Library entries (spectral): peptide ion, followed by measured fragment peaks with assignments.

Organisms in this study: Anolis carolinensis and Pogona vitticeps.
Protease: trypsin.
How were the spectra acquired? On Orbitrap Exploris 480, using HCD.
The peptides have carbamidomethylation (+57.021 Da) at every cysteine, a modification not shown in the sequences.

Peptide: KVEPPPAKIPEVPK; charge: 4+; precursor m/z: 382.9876
120.081: 24
129.103: 100 = y1-H2O
130.087: 17 = y1-NH3
136.077: 23
147.114: 25 = y1
175.121: 19
178.013: 18
181.135: 28
226.157: 22 = y2-H2O
244.165: 84 = y2
297.194: 28 = int PAK
326.174: 34 = int VEP
357.215: 52 = b3
454.266: 69 = b4
489.804: 37 = y9++
569.331: 59 = y5
682.414: 29 = y6
832.721: 18
881.537: 25 = y8
1031.350: 18
Assignment confidence: 0.90

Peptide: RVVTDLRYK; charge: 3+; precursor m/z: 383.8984
112.087: 3 = imm. R-NH3
114.594: 2
115.088: 3
129.103: 20 = y1-H2O
130.087: 14 = y1-NH3
136.076: 11 = imm. Y
147.113: 13 = y1
156.573: 1
157.109: 7
164.130: 2
169.135: 3
170.415: 2
175.120: 2
185.165: 2
197.129: 5
201.124: 2 = int VT
211.157: 3
219.646: 6 = b4-H2O++
226.115: 2
228.183: 7 = a2
239.153: 2 = b2-NH3
253.166: 10
255.195: 2
256.177: 34 = b2
270.193: 10 = int LR
281.671: 3 = y4-NH3++
282.178: 2
290.185: 100 = y4++
292.166: 2 = y2-H2O
310.177: 5 = y2
327.251: 11 = a3
338.184: 3
347.689: 6
355.246: 31 = b3
377.893: 3 = p-H2O+++
378.223: 3 = p-NH3+++
398.224: 2 = y6++
405.260: 4
406.766: 2
412.260: 3
420.759: 17 = b7++
421.755: 2
429.762: 3
433.256: 5 = int LRY
438.284: 6 = b4-H2O
439.295: 2
448.268: 5 = y3-H2O
449.253: 10 = y3-NH3
450.278: 2
451.267: 15
456.291: 8 = b4
466.277: 13 = y3
473.320: 2
482.311: 2
488.292: 4
489.285: 2
499.336: 10
502.289: 4 = b8++
510.803: 3
511.294: 15
519.759: 3
527.298: 3
553.309: 4 = b5-H2O
554.297: 10 = b5-NH3
555.310: 2
557.305: 2
561.354: 4 = y4-H2O
562.336: 8 = y4-NH3
566.291: 3
567.319: 2
571.204: 3
571.321: 71 = b5
579.363: 25 = y4
667.340: 2
676.381: 4 = y5-H2O
677.366: 6 = y5-NH3
684.409: 2 = b6
694.391: 18 = y5
778.412: 2 = y6-NH3
795.437: 8 = y6
Assignment confidence: 0.99

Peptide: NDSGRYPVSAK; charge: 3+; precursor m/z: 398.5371
110.072: 3
115.088: 2
127.087: 3
129.067: 6
129.103: 39 = y1-H2O
130.087: 21 = y1-NH3
131.082: 3
133.062: 3
136.076: 15 = imm. Y
143.046: 4
147.113: 42 = y1
155.082: 4
167.047: 3
169.135: 10
173.058: 2
175.119: 4
184.073: 8
185.056: 4
197.129: 4
199.108: 2
200.139: 2 = y2-H2O
202.083: 5 = a2
218.151: 13 = y2
226.108: 3
226.156: 13
227.103: 7
230.078: 3 = b2
251.156: 8 = y5++
270.152: 10
272.137: 3
283.057: 3
295.627: 2
305.183: 39 = y3
325.225: 2
326.173: 6
330.125: 3
339.174: 2
340.211: 12
343.228: 2
349.217: 100
354.249: 2
367.183: 4
367.512: 2
372.262: 18
381.184: 3
387.186: 8
389.750: 2
393.188: 3
404.250: 11 = y4
422.219: 2
425.240: 2
439.251: 21 = y8++
442.240: 7
454.171: 4
464.225: 3 = int SGRY
471.331: 8
482.767: 25 = y9++
491.251: 2
496.176: 4
496.261: 2
501.306: 11 = y5
513.208: 2 = b5-NH3
531.278: 2 = y10-H2O++
532.274: 2
538.299: 2
539.291: 5
540.281: 13 = y10++
545.269: 3
551.321: 3
559.271: 5
569.331: 2
580.268: 3
582.359: 3
589.241: 4
596.318: 9
600.376: 13
616.248: 2
617.233: 24
632.353: 2
634.257: 2
641.233: 3
659.247: 8
660.352: 4
664.345: 5
667.351: 6
676.270: 3 = b6-NH3
697.426: 24
703.382: 2
729.375: 3
731.380: 2
747.378: 4
775.377: 3
790.426: 5
818.422: 3
854.373: 2
862.404: 3
905.453: 3
933.440: 3
934.476: 2
943.409: 2
Assignment confidence: 0.99

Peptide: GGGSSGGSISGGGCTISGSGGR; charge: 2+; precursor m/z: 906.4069
118.389: 2
128.060: 4
139.050: 2
141.808: 2
158.113: 2
175.120: 3 = y1
202.083: 2 = int GGS
214.083: 4
226.088: 4
226.118: 3
232.139: 2 = y2
241.092: 2 = b4-H2O
259.104: 3 = b4
271.105: 4
283.105: 2
289.117: 2 = int GGSS
289.163: 7 = y3
301.116: 1
310.115: 2
311.100: 3
328.126: 5 = b5-H2O
340.126: 2
346.135: 2 = b5
358.136: 2
367.139: 4
368.124: 3
376.194: 5 = y4
384.189: 3
415.161: 2
424.159: 3
433.218: 15 = y5
442.170: 3 = b7-H2O
460.180: 3 = b7
493.186: 2
511.193: 10
512.186: 3
520.250: 36 = y6
528.247: 2
529.203: 11 = b8-H2O
547.213: 4 = b8
576.760: 2 = y13++
585.262: 2
597.267: 3
606.270: 3
607.259: 3
614.291: 4
615.286: 3
624.276: 5
632.305: 4 = a9
633.332: 9 = y7
642.285: 8 = b9-H2O
660.293: 3 = b9
729.320: 4 = b10-H2O
734.377: 9 = y8
747.333: 2 = b10
786.341: 3 = b11-H2O
841.411: 2
843.371: 2 = b12-H2O
888.396: 3
894.415: 6 = y9
895.439: 2
897.402: 2 = p-H2O++
897.910: 3 = p-H2O++ 13C
900.421: 2
951.439: 10 = y10
1008.457: 17 = y11
1065.478: 50 = y12
1134.505: 6 = y13-H2O
1152.250: 2
1152.508: 100 = y13
1265.593: 20 = y14
1274.572: 2
1352.627: 13 = y15
1409.650: 14 = y16
1466.666: 11 = y17
1553.691: 3 = y18
Assignment confidence: 0.99